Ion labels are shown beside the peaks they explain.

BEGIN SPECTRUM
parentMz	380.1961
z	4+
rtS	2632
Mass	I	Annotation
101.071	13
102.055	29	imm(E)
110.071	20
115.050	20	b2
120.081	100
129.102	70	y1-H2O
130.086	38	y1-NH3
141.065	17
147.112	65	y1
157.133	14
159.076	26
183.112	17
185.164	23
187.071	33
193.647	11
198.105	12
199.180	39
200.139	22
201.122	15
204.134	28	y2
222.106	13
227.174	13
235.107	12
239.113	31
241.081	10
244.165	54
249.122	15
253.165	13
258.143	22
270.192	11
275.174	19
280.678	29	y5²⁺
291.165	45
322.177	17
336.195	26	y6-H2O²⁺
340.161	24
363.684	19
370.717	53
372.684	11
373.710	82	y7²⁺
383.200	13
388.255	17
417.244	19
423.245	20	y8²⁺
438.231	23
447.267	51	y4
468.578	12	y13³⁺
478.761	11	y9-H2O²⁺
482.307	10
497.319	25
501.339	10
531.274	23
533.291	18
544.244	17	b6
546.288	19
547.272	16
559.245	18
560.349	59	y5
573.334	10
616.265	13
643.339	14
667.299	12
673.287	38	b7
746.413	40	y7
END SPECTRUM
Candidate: GGSRGEEVGELSRGK (very strong)
Modified residues: none
Formula: C60H104N22O24
Bonds covered: 8 of 14
Source protein: 2',3'-cyclic-nucleotide 3'-phosphodiesterase (CNP, P09543)
Location: 357-371
Order not shown by the fragments: S3-E6, G9-E10, S12-R13

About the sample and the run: Sample source (organism): Homo sapiens. Digestion was done with trypsin. Fragmentation: HCD.